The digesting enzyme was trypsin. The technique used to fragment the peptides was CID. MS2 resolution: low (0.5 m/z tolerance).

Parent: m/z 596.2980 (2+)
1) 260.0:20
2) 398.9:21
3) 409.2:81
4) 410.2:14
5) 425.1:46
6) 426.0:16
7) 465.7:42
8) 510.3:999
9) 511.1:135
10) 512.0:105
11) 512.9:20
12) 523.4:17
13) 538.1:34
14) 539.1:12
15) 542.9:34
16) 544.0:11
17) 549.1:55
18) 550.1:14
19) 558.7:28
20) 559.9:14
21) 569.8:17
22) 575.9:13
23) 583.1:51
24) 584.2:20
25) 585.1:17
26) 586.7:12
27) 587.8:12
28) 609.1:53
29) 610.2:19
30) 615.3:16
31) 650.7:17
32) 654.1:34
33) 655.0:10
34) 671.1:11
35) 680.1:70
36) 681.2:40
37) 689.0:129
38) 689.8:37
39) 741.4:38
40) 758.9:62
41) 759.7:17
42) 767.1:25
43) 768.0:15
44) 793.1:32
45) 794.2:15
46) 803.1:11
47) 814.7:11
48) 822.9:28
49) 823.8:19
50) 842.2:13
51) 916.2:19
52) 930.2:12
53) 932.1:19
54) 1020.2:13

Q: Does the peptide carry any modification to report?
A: No, none.

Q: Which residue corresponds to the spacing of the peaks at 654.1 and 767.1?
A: The residue mass of leucine or isoleucine (L/I) is 113.1, which matches the gap of 113.0.

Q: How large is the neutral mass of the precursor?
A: Neutral mass: 1190.581 Da; formula: (m/z − 1.00728) × 2.

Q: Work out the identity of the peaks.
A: {"y3 +YDK": 425.1, "y4 +L": 538.1, "y5 +A": 609.1, "y6 +A": 680.1, "y7 +I": 793.1, "y9++ +PE": 510.3, "b4": 398.9, "b6 +IA": 583.1, "b7 +A": 654.1, "b8 +L": 767.1, "y10-H2O++": 558.7, "y3 M+1": 426.0, "y4 M+1": 539.1, "b6 M+1": 584.2, "y5 M+1": 610.2, "b7 M+1": 655.0, "y6 M+1": 681.2, "b8 M+1": 768.0, "y7 M+1": 794.2}

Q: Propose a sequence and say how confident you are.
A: GDPEIAALYDK (secure, 99%)

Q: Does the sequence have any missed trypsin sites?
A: None were missed.

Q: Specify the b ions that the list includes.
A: b4, b6, b7 and b8.

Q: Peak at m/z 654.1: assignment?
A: Ion b7 is the peak at m/z 654.1: the first 7 residues (GDPEIAA), charge 1+.